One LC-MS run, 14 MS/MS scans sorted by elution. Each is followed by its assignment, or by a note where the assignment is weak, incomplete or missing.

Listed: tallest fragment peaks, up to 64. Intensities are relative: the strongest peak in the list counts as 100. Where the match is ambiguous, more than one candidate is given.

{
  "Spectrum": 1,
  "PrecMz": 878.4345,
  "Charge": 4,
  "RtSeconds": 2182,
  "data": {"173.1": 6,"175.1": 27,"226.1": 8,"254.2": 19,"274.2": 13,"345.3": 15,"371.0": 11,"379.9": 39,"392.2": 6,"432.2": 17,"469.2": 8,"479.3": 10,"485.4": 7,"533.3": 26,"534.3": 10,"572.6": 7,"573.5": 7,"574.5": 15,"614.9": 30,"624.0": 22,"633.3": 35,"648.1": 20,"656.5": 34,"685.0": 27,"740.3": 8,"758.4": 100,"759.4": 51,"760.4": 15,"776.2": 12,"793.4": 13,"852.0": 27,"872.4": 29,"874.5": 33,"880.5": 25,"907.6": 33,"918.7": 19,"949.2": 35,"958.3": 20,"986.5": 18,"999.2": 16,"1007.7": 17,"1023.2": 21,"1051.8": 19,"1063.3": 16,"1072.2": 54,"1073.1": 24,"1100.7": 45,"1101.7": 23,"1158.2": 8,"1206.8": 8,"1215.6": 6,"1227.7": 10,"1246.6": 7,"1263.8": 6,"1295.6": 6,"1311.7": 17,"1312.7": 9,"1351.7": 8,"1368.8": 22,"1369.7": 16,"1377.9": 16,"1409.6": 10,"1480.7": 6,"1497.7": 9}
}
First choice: no confident match

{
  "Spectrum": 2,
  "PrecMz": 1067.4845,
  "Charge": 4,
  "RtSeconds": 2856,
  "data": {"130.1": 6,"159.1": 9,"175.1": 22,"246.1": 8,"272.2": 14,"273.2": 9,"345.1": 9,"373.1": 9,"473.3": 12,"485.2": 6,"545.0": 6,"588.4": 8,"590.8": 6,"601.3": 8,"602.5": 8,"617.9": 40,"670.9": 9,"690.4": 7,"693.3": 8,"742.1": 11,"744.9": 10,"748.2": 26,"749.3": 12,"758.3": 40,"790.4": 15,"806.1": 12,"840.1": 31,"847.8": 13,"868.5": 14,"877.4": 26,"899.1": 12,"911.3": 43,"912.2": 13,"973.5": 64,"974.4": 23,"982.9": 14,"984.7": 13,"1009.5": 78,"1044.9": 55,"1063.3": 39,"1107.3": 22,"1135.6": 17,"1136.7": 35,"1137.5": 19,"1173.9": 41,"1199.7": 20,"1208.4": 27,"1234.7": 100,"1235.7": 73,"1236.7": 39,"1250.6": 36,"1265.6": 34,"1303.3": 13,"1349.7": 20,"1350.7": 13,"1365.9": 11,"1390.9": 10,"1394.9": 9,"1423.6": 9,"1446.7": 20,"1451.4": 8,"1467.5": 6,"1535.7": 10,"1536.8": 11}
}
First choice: RRGPGTPGPVARPSYSSFTQGDSWGEGEVDEEEGCDQVAR with an M+1 precursor [about even, 40%]
Fragment assignments: imm(W) 159.1, y1 175.1, y2 246.1, y3 345.1, y4 473.3, y5 588.4, y7 748.2, y7 iso1 749.3, b22 3+ 758.3, b25 3+ 868.5, y8 877.4, b26 3+ 911.3, b28 3+ 973.5, b30 3+ 1044.9, y10 1135.6, b22 2+ 1136.7, b33 3+ 1173.9, y11 1250.6, b36 3+ 1265.6, y12 1349.7, y12 iso1 1350.7, b27 2+ 1394.9, y14 1535.7, y14 iso1 1536.8

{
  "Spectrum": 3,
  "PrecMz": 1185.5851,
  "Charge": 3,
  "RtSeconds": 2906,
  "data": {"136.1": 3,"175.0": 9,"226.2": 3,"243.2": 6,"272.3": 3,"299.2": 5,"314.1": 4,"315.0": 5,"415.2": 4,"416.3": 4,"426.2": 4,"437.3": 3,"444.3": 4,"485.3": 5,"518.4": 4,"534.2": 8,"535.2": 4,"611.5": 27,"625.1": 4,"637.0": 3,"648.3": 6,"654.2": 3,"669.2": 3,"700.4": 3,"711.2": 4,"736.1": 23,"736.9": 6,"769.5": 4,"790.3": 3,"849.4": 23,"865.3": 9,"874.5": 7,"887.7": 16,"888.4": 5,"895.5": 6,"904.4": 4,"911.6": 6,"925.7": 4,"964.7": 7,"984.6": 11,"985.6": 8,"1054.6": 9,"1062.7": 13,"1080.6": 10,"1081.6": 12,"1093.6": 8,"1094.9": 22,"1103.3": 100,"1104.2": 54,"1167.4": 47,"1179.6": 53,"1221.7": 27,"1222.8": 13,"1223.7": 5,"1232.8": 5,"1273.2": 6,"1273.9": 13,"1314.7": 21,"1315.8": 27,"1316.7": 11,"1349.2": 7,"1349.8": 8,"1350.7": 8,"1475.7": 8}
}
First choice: not identified

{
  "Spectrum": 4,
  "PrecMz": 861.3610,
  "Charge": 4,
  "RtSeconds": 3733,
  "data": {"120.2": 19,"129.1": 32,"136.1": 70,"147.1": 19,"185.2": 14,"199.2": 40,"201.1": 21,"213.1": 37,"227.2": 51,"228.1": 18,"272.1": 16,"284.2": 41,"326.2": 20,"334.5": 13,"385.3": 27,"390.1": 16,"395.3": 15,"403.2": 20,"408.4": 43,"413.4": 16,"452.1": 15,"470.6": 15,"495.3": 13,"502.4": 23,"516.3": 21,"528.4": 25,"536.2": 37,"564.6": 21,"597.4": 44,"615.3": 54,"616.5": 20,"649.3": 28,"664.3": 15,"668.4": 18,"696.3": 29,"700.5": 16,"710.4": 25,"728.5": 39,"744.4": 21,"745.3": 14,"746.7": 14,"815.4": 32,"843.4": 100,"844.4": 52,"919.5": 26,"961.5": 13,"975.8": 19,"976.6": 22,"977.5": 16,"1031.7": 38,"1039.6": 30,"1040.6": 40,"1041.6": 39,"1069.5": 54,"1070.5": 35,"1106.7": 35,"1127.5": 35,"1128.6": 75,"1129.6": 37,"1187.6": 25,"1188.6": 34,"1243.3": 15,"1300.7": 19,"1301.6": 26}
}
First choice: GGYRDFFPEYMELCEPQS[-18.0106]YCPM[+15.9949]HHQDHK [less likely, 15%] or GGYRDFFPEYMELCE[-18.0106]PQSYCPM[+15.9949]HHQDHK [less likely, 15%] or GGYRDFFPEYMELCEPQSYCPM[+15.9949]HHQD[-18.0106]HK [less likely, 5%]
The site of the modification is ambiguous.
Fragment assignments for the first candidate: imm(F) 120.2, y1-H2O 129.1, imm(Y) 136.1, y1 147.1, y2 284.2, y5 664.3, b6 696.3, b7 843.4, b7 iso1 844.4, y15 2+ or b15 2+ 919.5, y16 2+ 975.8, b17 2+ or y17-H2O 2+ 1031.7, y17 2+ 1040.6, b9 1069.5, b9 iso1 1070.5, y19 2+ 1187.6, y21 2+ 1300.7

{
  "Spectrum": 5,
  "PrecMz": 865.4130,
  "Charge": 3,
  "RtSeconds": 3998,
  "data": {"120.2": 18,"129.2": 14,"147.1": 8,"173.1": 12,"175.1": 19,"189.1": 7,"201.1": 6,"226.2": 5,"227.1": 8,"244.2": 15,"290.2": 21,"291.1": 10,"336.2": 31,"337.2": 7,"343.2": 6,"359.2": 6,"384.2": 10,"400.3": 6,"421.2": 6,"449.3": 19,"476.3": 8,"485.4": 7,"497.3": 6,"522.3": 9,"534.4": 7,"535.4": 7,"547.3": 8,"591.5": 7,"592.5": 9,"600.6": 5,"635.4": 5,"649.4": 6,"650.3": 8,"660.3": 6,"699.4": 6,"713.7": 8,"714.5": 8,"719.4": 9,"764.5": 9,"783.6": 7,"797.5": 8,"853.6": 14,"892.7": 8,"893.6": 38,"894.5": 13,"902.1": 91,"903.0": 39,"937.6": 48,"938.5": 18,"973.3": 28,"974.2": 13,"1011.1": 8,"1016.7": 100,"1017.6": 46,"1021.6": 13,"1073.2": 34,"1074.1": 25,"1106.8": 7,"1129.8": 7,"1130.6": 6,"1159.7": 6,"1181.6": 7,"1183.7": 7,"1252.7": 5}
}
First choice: GMFLISAAPPEMYEVHTASRDDR with an M+1 precursor [almost certain, 99%]
Modifications: none; Intensity explained: 48%; Backbone bonds with an ion: 11 of 22; Protein match: Rho guanine nucleotide exchange factor 2 (ARHGEF2, Q92974)
Fragment assignments: imm(F) 120.2, y1 175.1, b2 189.1, y2 290.2, b3 336.2, a4 421.2, b4 449.3, a5 534.4, b6 649.4, y6 719.4, y14 2+ 853.6, y15 2+ 902.1, y16 2+ 937.6, y17 2+ 973.3, y18 2+ 1016.7, y19 2+ 1073.2, y20 2+ 1129.8

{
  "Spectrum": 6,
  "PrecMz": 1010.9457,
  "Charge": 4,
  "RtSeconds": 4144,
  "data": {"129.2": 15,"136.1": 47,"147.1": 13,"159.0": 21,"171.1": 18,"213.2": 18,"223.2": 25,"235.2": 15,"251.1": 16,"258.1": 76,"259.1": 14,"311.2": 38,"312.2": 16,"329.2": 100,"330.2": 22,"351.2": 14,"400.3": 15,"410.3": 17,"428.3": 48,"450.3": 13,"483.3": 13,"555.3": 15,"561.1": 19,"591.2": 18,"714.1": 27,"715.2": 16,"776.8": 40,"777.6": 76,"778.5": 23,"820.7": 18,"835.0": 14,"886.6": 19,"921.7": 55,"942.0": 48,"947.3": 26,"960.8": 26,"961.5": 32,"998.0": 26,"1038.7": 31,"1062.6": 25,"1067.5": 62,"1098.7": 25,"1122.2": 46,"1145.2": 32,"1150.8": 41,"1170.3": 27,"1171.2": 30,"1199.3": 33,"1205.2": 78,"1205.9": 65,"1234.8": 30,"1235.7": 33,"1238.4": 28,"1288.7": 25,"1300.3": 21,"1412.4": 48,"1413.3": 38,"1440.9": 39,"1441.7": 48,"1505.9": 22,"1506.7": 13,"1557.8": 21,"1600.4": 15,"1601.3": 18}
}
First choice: SAVAVYSYSCEGPEEESEDDSHLEGRDPDIWHVGFK with an M+1 precursor [about even, 40%]
Fragment assignments: y1-H2O 129.2, imm(Y) 136.1, y1 147.1, b3 258.1, b4-H2O 311.2, b4 329.2, y3 351.2, a5 400.3, b5-H2O 410.3, b5 428.3, y4 450.3, b6 591.2, y12 2+ 714.1, y14 2+ 835.0, y7 886.6, y24 3+ 942.0, y16 2+ 947.3, y25 3+ 960.8, y28 3+ 1067.5, y9 1098.7, y30 3+ 1150.8, y20 2+ 1170.3, y31 3+ 1205.2, y21 2+ 1234.8, y24 2+ 1412.4, y25 2+ 1440.9, y28 2+ 1600.4

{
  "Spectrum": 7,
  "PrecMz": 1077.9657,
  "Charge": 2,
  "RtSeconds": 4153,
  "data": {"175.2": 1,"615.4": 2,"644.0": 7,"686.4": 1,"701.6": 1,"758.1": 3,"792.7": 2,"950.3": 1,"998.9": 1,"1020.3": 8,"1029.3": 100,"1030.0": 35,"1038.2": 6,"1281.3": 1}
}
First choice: ASWES[Phospho]LDEEWRAPQAGSR [more likely than not, 75%] or AS[Phospho]WESLDEEWRAPQAGSR [less likely, 10%]
The site of the modification is ambiguous.
Protein match: Cdc42 effector protein 1 (CDC42EP1, Q00587)
Fragment assignments for the first candidate: y1 175.2, y6 615.4, y11 2+ 644.0, y13 2+ 758.1, prec-H3PO4 2+ 1029.3

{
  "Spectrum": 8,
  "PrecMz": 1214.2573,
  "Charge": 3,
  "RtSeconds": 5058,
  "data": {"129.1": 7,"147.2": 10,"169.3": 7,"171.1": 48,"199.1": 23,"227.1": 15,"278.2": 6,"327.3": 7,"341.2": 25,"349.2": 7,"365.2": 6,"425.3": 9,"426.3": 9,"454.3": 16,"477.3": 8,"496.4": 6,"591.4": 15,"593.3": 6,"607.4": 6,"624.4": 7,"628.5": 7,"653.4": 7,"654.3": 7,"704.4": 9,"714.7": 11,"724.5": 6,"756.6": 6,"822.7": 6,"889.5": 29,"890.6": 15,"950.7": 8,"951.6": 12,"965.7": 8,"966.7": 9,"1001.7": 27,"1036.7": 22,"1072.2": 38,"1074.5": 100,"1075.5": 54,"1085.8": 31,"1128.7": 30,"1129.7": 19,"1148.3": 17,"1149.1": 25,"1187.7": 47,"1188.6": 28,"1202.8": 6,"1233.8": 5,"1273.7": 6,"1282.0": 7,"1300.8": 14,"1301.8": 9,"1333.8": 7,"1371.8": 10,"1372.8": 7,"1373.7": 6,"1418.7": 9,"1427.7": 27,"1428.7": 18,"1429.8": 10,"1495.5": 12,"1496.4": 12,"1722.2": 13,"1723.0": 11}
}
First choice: VVPENLGLQEGTH[+15.9949]ELCYNT[-18.0106]ACALIGQGQLNQAMK [about even, 40%]
Fragment assignments: y1-H2O 129.1, y1 147.2, a2 171.1, b2 199.1, y3 349.2, b4 425.3, y4 477.3, y5 591.4, a6 624.4, y6 704.4, b8 822.7, y8 889.5, y8 iso1 890.6, b9 950.7, y10 1074.5, y10 iso1 1075.5, y32 3+ 1148.3, y11 1187.7, y11 iso1 1188.6, y22 2+ 1202.8, y24 2+ 1282.0, y12 1300.8, y12 iso1 1301.8, y13 1371.8, y28 2+ 1495.5, y32 2+ 1722.2

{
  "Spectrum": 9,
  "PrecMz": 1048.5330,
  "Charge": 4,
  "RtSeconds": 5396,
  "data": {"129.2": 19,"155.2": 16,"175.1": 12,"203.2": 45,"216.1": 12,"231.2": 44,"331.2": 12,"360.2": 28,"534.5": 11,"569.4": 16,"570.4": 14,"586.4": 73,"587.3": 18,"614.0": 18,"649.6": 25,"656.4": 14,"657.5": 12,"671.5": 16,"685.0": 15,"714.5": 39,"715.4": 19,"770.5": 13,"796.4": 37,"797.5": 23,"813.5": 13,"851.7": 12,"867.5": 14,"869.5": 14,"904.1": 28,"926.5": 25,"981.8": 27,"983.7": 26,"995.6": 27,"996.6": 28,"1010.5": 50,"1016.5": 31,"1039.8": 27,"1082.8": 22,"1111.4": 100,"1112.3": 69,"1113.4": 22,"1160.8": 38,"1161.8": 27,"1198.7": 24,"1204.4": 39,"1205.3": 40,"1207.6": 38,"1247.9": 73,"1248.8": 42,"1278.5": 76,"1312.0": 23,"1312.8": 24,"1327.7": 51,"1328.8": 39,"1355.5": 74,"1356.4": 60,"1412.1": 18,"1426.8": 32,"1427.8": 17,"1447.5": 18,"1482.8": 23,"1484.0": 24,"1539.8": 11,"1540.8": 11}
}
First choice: VMEPDPNSENIAAISQSSVGSDLFVFKPSEPRPLYIQK with an M+1 precursor [more likely than not, 75%] or VMEPDPNSENIAAISQSSVGSDLFVFKPSEPRPLYIQ[Deamidated]K [less likely, 5%]
The extra dalton could be deamidation or an isotope peak.
Protein match: WD repeat-containing protein 75 (WDR75, Q8IWA0)
Fragment assignments for the first candidate: y1-H2O 129.2, a2 203.2, b2 231.2, b3 360.2, b11 2+ 614.0, b12 2+ 649.6, b13 2+ 685.0, y14 2+ 851.7, y24 3+ 904.1, y16 2+ 981.8, y8-H2O 996.6, y18 2+ 1082.8, y19 2+ 1111.4, y20 2+ 1160.8, a11 1198.7, y21 2+ 1204.4, y22 2+ 1247.9, y23 2+ 1312.0, y11 1327.7, y11 iso1 1328.8, y24 2+ 1355.5, y25 2+ 1412.1, y26 2+ 1447.5, y27 2+ 1482.8, y28 2+ 1539.8

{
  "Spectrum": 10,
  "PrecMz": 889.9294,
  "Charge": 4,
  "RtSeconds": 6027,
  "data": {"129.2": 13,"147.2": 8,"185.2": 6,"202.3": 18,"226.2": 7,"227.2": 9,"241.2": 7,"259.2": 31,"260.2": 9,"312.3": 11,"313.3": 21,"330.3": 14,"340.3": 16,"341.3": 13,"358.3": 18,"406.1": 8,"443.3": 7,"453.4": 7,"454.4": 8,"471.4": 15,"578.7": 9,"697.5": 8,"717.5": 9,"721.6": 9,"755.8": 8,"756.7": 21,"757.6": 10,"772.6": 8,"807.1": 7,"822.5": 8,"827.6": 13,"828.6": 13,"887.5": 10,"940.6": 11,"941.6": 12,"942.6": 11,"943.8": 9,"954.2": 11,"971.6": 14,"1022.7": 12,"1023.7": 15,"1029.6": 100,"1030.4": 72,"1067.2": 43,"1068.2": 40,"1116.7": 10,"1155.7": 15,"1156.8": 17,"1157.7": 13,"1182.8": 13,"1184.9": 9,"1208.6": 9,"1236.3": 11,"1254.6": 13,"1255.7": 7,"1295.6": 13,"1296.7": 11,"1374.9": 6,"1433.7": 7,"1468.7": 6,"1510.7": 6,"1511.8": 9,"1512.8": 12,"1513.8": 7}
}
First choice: SNGVLPELFQCHGTADELVLHSWAEETNSMLK with an M+1 precursor [highly likely, 90%]
Protein match: Lysophospholipase-like protein 1 (LYPLAL1, Q5VWZ2)
Fragment assignments: y1-H2O 129.2, y1 147.2, b2-NH3 185.2, b2 202.3, b3-H2O 241.2, b3 259.2, a4 330.3, b4-H2O 340.3, b4 358.3, a5 443.3, b5-H2O 453.4, b5-NH3 454.4, b5 471.4, b7 697.5, y7 822.5, b9-NH3 940.6, y25 3+ 954.2, y9 1022.7, y27 3+ 1029.6, y28 3+ 1067.2, y21 2+ 1184.9, y10 1208.6, y22 2+ 1236.3, y11 1295.6, y11 iso1 1296.7

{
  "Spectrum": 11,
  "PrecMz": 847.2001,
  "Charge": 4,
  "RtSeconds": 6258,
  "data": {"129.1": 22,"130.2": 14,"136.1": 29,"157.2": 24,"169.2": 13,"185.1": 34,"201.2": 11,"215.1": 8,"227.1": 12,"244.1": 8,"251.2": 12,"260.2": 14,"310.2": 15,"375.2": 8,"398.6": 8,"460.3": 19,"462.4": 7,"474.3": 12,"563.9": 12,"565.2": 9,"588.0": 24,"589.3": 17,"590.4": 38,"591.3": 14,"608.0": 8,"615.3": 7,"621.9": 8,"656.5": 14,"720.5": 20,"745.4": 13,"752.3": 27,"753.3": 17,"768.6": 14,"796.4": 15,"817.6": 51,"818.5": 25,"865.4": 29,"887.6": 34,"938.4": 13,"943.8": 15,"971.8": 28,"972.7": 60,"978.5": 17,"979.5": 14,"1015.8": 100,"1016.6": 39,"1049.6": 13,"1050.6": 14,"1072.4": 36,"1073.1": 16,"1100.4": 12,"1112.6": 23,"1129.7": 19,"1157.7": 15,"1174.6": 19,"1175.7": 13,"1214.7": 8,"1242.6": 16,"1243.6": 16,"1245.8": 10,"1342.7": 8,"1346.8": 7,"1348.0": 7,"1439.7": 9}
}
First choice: AKEALELTDTGLLSGSEERVQVALEELQDLK with an M+1 precursor [highly likely, 85%]
Modifications: none; Intensity explained: 26%; Backbone bonds with an ion: 9 of 30; Protein match: Cytoplasmic dynein 1 heavy chain 1 (DYNC1H1, Q14204)
Fragment assignments: y1-H2O 129.1, y2 260.2, y3 375.2, b12 2+ 621.9, y6 745.4, y16 2+ 943.8, y18 2+ 1015.8, b20 2+ 1050.6, y19 2+ 1072.4, b11-NH3 1112.6, b11 1129.7, y10 1157.7, a12 1214.7, b12 1242.6

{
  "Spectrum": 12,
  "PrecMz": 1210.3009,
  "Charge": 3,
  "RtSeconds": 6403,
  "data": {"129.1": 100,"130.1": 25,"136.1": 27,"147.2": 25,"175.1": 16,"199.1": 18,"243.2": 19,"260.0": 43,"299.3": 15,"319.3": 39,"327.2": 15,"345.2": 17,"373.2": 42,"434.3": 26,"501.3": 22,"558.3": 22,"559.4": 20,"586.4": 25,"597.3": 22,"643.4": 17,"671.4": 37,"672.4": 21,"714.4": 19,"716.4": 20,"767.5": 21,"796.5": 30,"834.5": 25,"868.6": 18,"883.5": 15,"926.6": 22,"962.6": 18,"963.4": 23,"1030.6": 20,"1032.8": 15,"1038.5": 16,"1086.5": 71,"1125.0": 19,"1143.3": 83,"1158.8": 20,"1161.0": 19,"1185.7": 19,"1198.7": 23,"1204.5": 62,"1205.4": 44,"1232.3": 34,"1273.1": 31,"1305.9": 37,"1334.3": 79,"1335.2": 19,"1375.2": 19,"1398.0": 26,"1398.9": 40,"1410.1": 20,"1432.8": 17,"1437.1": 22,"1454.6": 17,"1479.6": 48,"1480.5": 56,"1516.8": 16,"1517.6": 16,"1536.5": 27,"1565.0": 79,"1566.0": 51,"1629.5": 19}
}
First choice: SDGIKGLYQGFN[Deamidated]VSVQGIIIYRAAYFGIYDTAK [about even, 40%] or SDGIKGLYQGFNVSVQ[Deamidated]GIIIYRAAYFGIYDTAK [less likely, 20%] or SDGIKGLYQGFNVSVQGIIIYRAAYFGIYDTAK with an M+1 precursor [less likely, 10%]
Fragment assignments for the first candidate: y1-H2O 129.1, imm(Y) 136.1, y1 147.2, a2 175.1, b3 260.0, y5 2+ 299.3, y3 319.3, a4 345.2, b4 373.2, y4 434.3, b5 501.3, b6 558.3, y5 597.3, a7 643.4, b7 671.4, b7 iso1 672.4, y7 767.5, b8 834.5, b9 962.6, y29 3+ 1086.5, y20 2+ 1125.0, y31 3+ 1143.3, prec-H2O 3+ 1204.5, y22 2+ 1232.3, y23 2+ 1305.9, y24 2+ 1334.3, y26 2+ 1479.6, b28 2+ 1516.8, y27 2+ 1536.5, y28 2+ 1565.0

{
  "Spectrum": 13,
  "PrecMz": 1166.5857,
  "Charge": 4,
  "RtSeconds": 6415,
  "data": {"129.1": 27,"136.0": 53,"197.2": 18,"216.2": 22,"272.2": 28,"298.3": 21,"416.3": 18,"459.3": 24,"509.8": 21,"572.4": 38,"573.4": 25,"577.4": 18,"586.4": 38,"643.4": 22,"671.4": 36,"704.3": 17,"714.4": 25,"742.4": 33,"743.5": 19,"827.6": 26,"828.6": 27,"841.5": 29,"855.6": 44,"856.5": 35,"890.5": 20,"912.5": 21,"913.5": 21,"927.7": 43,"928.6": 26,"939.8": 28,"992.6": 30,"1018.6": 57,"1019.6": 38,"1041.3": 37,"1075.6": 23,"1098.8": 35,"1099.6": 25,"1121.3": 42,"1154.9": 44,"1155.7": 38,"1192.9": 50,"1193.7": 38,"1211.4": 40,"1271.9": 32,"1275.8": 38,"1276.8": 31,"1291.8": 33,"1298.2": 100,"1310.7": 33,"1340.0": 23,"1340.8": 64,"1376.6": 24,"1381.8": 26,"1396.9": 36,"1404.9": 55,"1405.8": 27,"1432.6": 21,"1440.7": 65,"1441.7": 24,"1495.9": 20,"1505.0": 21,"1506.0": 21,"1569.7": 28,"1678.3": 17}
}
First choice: LAHHLVALYYQSEEQAEEELLDMAVLKDYIAYAHSTIMPR with an M+2 precursor [highly likely, 95%]
Modifications: none; Intensity explained: 49%; Backbone bonds with an ion: 20 of 39; Protein match: DNA replication licensing factor MCM4 (MCM4, P33991)
Fragment assignments: imm(Y) 136.0, y2 272.2, b4 459.3, b9 2+ 509.8, b5 572.4, a6 643.4, b6 671.4, y6 704.3, a7 714.4, b7 742.4, b7 iso1 743.5, a8 827.6, y7 841.5, b8 855.6, y8 912.5, b16 2+ 927.7, y16 2+ 939.8, b9 1018.6, b9 iso1 1019.6, y9 1075.6, b19 2+ 1121.3, y20 2+ 1154.9, y21 2+ 1211.4, y22 2+ 1275.8, b22 2+ 1291.8, y23 2+ 1340.0, b12 1396.9, y24 2+ 1404.9, y25 2+ 1440.7

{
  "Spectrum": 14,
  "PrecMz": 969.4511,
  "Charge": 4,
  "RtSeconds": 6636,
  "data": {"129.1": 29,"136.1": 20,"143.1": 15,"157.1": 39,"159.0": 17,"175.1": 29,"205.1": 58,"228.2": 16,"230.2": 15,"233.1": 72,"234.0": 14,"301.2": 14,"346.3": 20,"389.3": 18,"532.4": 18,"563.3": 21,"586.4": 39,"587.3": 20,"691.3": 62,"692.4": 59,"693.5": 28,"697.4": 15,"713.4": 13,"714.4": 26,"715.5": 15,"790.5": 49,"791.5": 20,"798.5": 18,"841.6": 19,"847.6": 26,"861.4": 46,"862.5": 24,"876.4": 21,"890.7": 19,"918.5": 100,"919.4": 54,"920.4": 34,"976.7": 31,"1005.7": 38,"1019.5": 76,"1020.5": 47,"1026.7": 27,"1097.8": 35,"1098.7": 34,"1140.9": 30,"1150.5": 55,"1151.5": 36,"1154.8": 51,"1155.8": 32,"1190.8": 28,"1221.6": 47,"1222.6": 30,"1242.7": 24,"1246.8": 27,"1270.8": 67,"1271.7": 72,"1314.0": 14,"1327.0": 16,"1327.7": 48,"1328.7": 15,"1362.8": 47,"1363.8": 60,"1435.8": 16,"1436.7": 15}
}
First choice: TMIGEPMNFVHLTHIGSGEMGAGDGLAMTGAVQEQMR with an M+1 precursor [more likely than not, 80%] or TMIGEPMN[Deamidated]FVHLTHIGSGEMGAGDGLAMTGAVQEQMR [less likely, 5%]
Protein match: CDC42 small effector protein 1 (CDC42SE1, Q9NRR8)
Fragment assignments for the first candidate: y1-H2O 157.1, y1 175.1, a2 205.1, b2 233.1, b3 or y5 2+ 346.3, b5 532.4, y4 563.3, y5 691.3, y6 790.5, y6 iso1 791.5, b25 3+ 847.6, y7 861.4, y7 iso1 862.5, y8 918.5, y8 iso1 919.4, y19 2+ 976.7, y9 1019.5, y9 iso1 1020.5, b19 2+ 1026.7, y10 1150.5, y10 iso1 1151.5, y11 1221.6, y11 iso1 1222.6, b25 2+ 1270.8, b26 2+ 1327.0, b27 2+ 1362.8

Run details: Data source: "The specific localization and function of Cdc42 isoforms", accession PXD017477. Taxonomy: Homo sapiens. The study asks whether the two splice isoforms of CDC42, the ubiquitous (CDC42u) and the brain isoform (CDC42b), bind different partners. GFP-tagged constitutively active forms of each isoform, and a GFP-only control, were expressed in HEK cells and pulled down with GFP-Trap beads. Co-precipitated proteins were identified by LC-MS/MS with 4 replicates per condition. GFP-Trap pull-down from transfected HEK cell lysates, on-bead trypsin/LysC digestion, C18 StageTip desalting; nanoLC C18 50 cm, 100 min gradient, Orbitrap Fusion with HCD and ion-trap MS/MS; Sequest HT/Proteome Discoverer search results (.msf). Recorded for this sample: strain: HEK; material: cell lysate; extract: GFP-Trap immunoprecipitation, on-bead trypsin/LysC digest; time: 2 days after transfection. The digestion used trypsin. Mass spectrometer Orbitrap Fusion, fragmentation HCD. Low-resolution MS/MS; allow 0.5 m/z on fragment masses.